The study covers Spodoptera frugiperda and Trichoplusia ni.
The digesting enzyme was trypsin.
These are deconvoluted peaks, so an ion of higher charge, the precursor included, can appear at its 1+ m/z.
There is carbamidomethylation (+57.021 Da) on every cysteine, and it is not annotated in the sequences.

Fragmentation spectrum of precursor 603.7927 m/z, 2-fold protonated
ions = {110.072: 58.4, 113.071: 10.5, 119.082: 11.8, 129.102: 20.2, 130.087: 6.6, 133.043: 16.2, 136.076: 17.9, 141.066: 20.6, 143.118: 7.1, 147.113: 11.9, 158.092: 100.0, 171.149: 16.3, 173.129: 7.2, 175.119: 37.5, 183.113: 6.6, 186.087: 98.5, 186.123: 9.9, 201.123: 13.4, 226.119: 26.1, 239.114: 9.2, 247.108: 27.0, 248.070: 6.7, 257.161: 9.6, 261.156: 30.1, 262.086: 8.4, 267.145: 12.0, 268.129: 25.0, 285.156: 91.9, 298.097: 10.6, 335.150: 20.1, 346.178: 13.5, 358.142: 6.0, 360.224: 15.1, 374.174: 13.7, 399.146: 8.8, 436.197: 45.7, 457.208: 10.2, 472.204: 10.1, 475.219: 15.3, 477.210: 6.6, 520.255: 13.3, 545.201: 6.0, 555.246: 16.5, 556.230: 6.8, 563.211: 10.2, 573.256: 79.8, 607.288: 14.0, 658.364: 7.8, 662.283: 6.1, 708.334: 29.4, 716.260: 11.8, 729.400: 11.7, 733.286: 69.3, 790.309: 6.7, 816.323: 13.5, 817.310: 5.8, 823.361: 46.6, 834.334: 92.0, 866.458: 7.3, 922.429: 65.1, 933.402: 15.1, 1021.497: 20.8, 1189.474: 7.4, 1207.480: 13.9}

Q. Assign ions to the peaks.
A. {"147.113": "y1", "261.156": "y2", "360.224": "y3", "520.255": "y4", "607.288": "y5", "708.334": "y6", "823.361": "y7", "922.429": "y8", "1021.497": "y9", "186.087": "b2", "285.156": "b3", "129.102": "y1-H2O", "130.087": "y1-NH3", "267.145": "b3-H2O", "268.129": "b3-NH3", "158.092": "a2", "257.161": "a3", "248.070": "int SC", "133.043": "imm. C(cam)"}

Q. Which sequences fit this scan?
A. NAVVDTSCVNK
Match probability: 99%
Also possible: none found

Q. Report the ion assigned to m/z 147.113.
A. Peak m/z 147.113 -> y1: the last residue (K), charge 1+.

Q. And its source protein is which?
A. Uncharacterized protein LOC118267707 isoform X1 (LOC118267707, A0A9R0D2E9, Spodoptera frugiperda), residues 1614 to 1624; it is shared, with other genes numbering 1.

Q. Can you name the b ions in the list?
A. b2 and b3.

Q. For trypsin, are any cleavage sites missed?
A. Zero.